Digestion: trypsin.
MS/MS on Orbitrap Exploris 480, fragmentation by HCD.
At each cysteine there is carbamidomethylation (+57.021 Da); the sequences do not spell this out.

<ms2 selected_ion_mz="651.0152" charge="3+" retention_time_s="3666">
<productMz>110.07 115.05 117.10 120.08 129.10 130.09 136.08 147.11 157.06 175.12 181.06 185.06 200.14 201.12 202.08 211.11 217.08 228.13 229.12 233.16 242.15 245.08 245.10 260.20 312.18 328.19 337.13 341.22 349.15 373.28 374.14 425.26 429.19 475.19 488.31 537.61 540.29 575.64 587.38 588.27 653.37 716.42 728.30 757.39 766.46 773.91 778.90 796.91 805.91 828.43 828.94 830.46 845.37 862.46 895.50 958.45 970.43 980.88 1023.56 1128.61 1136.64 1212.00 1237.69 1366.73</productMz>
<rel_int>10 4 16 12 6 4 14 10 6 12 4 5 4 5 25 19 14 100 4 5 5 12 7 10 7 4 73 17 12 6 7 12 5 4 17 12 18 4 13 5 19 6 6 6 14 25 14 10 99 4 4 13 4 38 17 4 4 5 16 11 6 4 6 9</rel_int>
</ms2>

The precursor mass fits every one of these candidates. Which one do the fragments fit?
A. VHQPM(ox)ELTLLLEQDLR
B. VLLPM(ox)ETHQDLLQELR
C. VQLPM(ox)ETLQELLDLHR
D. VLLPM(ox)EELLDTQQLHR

Answer: C

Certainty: 99%
Ions assigned: 110.07 -> imm. H, 175.12 -> y1, 200.14 -> a2, 201.12 -> internal LD-CO, 211.11 -> b2-NH3, 228.13 -> b2, 229.12 -> internal LD, 242.15 -> internal QL, 245.10 -> internal PM(ox), 312.18 -> y2, 341.22 -> b3, 374.14 -> internal PM(ox)E, 425.26 -> y3, 475.19 -> internal PM(ox)ET, 537.61 -> y13^3, 540.29 -> y4, 588.27 -> internal PM(ox)ETL, 653.37 -> y5, 757.39 -> y12^2, 766.46 -> y6, 773.91 -> y13-CH4SO^2, 796.91 -> y13-H2O^2, 805.91 -> y13^2, 830.46 -> y14-CH4SO^2, 862.46 -> y14^2, 895.50 -> y7, 1023.56 -> y8, 1136.64 -> y9, 1237.69 -> y10, 1366.73 -> y11